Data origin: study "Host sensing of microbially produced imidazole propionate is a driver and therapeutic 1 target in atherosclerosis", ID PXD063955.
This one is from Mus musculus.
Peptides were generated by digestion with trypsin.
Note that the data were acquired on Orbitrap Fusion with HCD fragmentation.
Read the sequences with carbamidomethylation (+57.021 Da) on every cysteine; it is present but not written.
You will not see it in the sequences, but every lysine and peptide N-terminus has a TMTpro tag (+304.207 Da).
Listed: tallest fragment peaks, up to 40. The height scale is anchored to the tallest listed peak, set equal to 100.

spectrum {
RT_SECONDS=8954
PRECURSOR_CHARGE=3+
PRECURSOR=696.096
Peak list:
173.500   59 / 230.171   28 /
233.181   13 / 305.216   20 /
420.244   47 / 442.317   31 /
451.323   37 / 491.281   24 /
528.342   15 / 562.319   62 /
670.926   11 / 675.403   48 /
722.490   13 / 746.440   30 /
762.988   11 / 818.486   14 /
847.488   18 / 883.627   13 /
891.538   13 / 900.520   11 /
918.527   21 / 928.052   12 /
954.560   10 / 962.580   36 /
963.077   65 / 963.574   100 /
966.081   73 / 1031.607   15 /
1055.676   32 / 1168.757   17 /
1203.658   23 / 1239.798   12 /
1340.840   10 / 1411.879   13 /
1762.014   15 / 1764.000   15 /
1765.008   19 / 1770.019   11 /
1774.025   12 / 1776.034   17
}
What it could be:
- DAALATALGDKK (prob. 99%)
Molecular formula: C74[13C]21H163N17[15N]6O27
Theoretical neutral mass: 2085.2615 Da
Share of listed intensity explained: 51%
Bonds covered: 10 of 11
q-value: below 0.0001
Order not fixed by the main ion series: G9-D10
What each peak is: y1 at 451.323, y2 at 883.627, y2^2 at 442.317, y4 at 1055.676, y4^2 at 528.342, y5 at 1168.757, y6 at 1239.798, y7 at 1340.840, y7^2 at 670.926, y8 at 1411.879, y9^2 at 762.988, b1 at 420.244, b2 at 491.281, b3 at 562.319, b4 at 675.403, b5 at 746.440, b6 at 847.488, b7 at 918.527, b8 at 1031.607, b10 at 1203.658, b11^2 at 818.486, b7-18 at 900.520, whole tag at 305.216